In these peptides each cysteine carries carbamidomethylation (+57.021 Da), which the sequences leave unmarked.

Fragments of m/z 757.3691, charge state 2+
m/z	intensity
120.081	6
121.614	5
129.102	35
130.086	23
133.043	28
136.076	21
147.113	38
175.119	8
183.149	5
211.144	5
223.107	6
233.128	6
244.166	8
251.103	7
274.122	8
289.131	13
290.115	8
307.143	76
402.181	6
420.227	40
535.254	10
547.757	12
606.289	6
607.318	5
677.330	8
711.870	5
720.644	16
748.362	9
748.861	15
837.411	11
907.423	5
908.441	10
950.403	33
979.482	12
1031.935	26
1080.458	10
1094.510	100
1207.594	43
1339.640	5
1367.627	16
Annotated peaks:
129.102: y1-H2O
130.086: y1-NH3
133.043: imm(C(cam))
136.076: imm(Y)
147.113: y1
223.107: a2
251.103: b2
274.122: int LC
289.131: y2-H2O
290.115: y2-NH3
307.143: y2
420.227: y3
535.254: y4
547.757: b10 2+
606.289: y5
607.318: b5
677.330: y6
748.362: precursor-H2O 2+
748.861: precursor-NH3 2+
837.411: b7
907.423: y8
908.441: b8
979.482: b9
1094.510: b10
1207.594: b11
1367.627: b12
Matches:
#1 YSISRTEAADLCK - 0.99
Molecular formula: C63H104N18O23S
Calculated monoisotopic mass: 1512.7242 Da
Precursor error: -0.4 ppm
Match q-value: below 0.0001
Protein: CD44 antigen (CD44, P16070)
Location: 42-54
Organism: Homo sapiens
Observed mass: 1512.724 Da
Order not fixed by the main ion series: Y1-S2, I3-R5, T6-E7

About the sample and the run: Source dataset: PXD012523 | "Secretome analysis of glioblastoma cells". Sample from Homo sapiens. The sample: strain: LN308 glioblastoma cell line; material: conditioned medium (secretome); medium: serum-free DMEM; extract: ethanol-precipitated proteins, tryptic digest. Proteins were cut into peptides with trypsin. Which instrument and fragmentation? Q Exactive and HCD.